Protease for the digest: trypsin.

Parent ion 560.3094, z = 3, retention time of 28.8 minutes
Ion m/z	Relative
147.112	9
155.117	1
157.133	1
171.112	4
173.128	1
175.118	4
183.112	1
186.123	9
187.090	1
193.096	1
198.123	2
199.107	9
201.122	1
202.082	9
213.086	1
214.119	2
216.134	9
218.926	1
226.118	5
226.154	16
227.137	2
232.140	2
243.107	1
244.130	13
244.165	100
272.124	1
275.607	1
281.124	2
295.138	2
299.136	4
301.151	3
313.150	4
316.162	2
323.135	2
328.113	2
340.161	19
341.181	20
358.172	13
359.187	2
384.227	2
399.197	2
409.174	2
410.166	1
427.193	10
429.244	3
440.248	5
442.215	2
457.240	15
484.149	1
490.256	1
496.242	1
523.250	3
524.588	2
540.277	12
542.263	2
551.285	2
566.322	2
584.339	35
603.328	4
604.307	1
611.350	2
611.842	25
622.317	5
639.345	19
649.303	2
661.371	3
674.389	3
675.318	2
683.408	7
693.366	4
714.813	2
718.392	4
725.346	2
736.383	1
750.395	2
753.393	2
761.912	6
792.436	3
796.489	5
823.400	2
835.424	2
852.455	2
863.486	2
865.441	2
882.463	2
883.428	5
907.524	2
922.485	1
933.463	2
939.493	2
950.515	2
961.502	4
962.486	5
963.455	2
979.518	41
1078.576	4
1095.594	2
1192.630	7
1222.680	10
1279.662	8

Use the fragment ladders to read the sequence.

The precursor m/z of 560.3094 at charge 3+ translates to a neutral mass of 1677.906 Da.

y series | from C-terminus | start H2O + H+ (19.018):
y1 147.112: +128.094 = K
y2 244.165: +97.053 = P
y3 359.187: +115.022 = D
y5 584.339: +225.152 = perhaps K + P (order unknown)
y6 683.408: +99.069 = V
y7 796.489: +113.081 = L/I
y? 1222.680: +426.191 = a gap, left open
Step from the final y ion to the whole peptide (MH+): 456.23 = a gap, left open

Series: b; read from: N-terminus; start: a proton (1.007):
b2 244.130: +243.123 = perhaps D + K, or R + S (order unknown)
b3 358.172: +114.042 = N
b4 457.240: +99.068 = V
b? 883.428: +426.188 = a gap, left open
b? 1192.630: +309.202 = a gap, left open

Across the two ladders, b 1192.630 to the complement of y 584.339: 97.05 = P
Across the two ladders, b 1192.630 to the complement of y 359.187: 128.10 = K

Putting the steps together: {243.123}NV{426.188}LVPKDPK. This is not a full sequence. Leu and Ile weigh the same, so both are written L.

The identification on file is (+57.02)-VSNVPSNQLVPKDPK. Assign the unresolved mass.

243.123 Da is (+57.02)-VS, whose residues add up to 243.122.
426.188 Da is PSNQ, whose residues add up to 426.186.
The whole peptide comes to 1677.905 Da, against 1677.906 measured.

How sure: highly likely, 90%
Identified fragments:
| m/z | ion |
|---|---|
| 147.112 | y1 |
| 244.165 | y2 |
| 359.187 | y3 |
| 584.339 | y5 |
| 683.408 | y6 |
| 796.489 | y7 |
| 1222.680 | y11 |
| 611.842 | y11++ |
| 661.371 | y12++ |
| 761.912 | y14++ |
| 244.130 | b2 |
| 358.172 | b3 |
| 457.240 | b4 |
| 883.428 | b8 |
| 1192.630 | b11 |
| 226.154 | y2-H2O |
| 227.137 | y2-NH3 |
| 341.181 | y3-H2O |
| 566.322 | y5-H2O |
| 907.524 | y8-NH3 |
| 603.328 | y11-NH3++ |
| 753.393 | y14-NH3++ |
| 226.118 | b2-H2O |
| 340.161 | b3-H2O |
| 216.134 | a2 |
| 429.244 | a4 |
| 186.123 | int(NV-CO) |
| 202.082 | int(SN) |
| 213.086 | int(DP) |
| 214.119 | int(NV) |
| 243.107 | int(NQ) |
| 281.124 | int(PSN-H2O) |
| 299.136 | int(PSN) |
| 301.151 | int(SNV) |
| 427.193 | int(PSNQ) |
| 440.248 | int(VPKD) |
| 540.277 | int(PSNQL) |
| 639.345 | int(PSNQLV) |